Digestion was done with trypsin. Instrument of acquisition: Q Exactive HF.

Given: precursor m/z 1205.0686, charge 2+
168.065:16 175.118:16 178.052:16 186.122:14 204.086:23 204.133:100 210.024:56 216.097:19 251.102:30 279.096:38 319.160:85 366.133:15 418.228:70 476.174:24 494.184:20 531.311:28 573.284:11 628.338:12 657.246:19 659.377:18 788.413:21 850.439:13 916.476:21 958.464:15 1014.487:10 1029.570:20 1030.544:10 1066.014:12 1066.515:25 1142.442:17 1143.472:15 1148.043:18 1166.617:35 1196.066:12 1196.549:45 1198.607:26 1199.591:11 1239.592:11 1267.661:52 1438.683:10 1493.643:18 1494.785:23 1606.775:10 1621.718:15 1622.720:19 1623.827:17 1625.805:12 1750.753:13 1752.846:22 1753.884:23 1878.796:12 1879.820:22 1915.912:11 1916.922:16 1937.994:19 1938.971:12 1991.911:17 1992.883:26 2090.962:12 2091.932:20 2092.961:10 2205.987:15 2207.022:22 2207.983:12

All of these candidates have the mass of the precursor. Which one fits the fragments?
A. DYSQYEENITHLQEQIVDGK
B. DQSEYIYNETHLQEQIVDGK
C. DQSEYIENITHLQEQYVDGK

It is A, DYSQYEENITHLQEQIVDGK. Counting the matched b and y ions gives 28 for A, 18 for B and 6 for C.

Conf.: near certain, 99%
Fragment assignments: 186.122 -> y2-H2O; 204.133 -> y2; 216.097 -> SQ internal; 251.102 -> a2; 279.096 -> b2; 319.160 -> y3; 366.133 -> b3; 418.228 -> y4; 476.174 -> b4-H2O; 494.184 -> b4; 531.311 -> y5; 657.246 -> b5; 659.377 -> y6; 788.413 -> y7; 916.476 -> y8; 958.464 -> y16^2+; 1029.570 -> y9; 1066.014 -> y18^2+; 1066.515 -> y18^2+ M+1; 1142.442 -> b9; 1166.617 -> y10; 1196.066 -> precursor-H2O^2+; 1196.549 -> precursor-NH3^2+; 1267.661 -> y11; 1493.643 -> b12; 1494.785 -> y13; 1621.718 -> b13; 1622.720 -> b13 M+1; 1623.827 -> y14; 1750.753 -> b14; 1752.846 -> y15; 1878.796 -> b15; 1915.912 -> y16; 1916.922 -> y16 M+1; 1991.911 -> b16; 2090.962 -> b17; 2205.987 -> b18